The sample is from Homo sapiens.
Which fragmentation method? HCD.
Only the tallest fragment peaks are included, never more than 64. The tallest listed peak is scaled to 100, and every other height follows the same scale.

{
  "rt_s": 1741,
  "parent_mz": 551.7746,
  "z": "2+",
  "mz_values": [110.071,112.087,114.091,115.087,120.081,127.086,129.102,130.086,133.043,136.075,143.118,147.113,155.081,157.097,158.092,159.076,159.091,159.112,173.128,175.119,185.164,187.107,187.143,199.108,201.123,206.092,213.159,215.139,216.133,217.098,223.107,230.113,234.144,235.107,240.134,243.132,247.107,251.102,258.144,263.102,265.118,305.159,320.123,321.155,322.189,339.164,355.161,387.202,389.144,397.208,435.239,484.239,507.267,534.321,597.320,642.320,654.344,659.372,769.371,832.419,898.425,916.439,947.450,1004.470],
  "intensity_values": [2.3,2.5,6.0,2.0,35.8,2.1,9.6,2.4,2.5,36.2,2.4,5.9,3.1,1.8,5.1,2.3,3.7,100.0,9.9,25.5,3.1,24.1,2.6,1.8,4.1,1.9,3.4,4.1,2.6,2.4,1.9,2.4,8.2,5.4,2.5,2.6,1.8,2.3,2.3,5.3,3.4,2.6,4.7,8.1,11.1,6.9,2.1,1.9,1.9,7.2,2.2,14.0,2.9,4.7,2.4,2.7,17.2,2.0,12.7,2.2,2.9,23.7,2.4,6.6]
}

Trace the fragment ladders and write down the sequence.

The precursor at m/z 551.7746 with charge 2+ has a neutral mass of 1101.535 Da.

y series | from C-terminus | start H2O + H+ (19.018):
y1 147.113: +128.095 = K
y2 234.144: +87.031 = S
y3 397.208: +163.064 = Y
y4 484.239: +87.031 = S
y5 597.320: +113.081 = L/I
y6 654.344: +57.024 = G
y7 769.371: +115.027 = D
y8 916.439: +147.068 = F
From: last y ion; to: whole peptide (MH+); difference: 186.10 = a gap consistent with S + V

These steps get as far as (186.10 Da)FDGLSYSK, leaving the gaps open. L is written for L/I.

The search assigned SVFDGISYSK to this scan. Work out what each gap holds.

186.10 = SV (calculated 186.100)
Total: 1101.534 Da calculated, 1101.535 Da from the precursor.

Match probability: 0.99
Interpreted peaks: {"a2": 159.112, "imm Y": 136.075, "imm F": 120.081, "b2": 187.107, "y8": 916.439, "y6": 654.344, "y4": 484.239, "y7": 769.371, "IS-CO internal": 173.128, "y1-H2O": 129.102, "y2": 234.144, "y3": 397.208, "y1": 147.113, "FD-CO internal": 235.107, "FD internal": 263.102, "FDG internal": 320.123, "IS internal": 201.123, "y8-H2O": 898.425, "y2-H2O": 216.133, "GIS-H2O internal": 240.134, "y1-NH3": 130.086, "y5": 597.320, "SY internal": 251.102, "GIS internal": 258.144, "SY-CO internal": 223.107}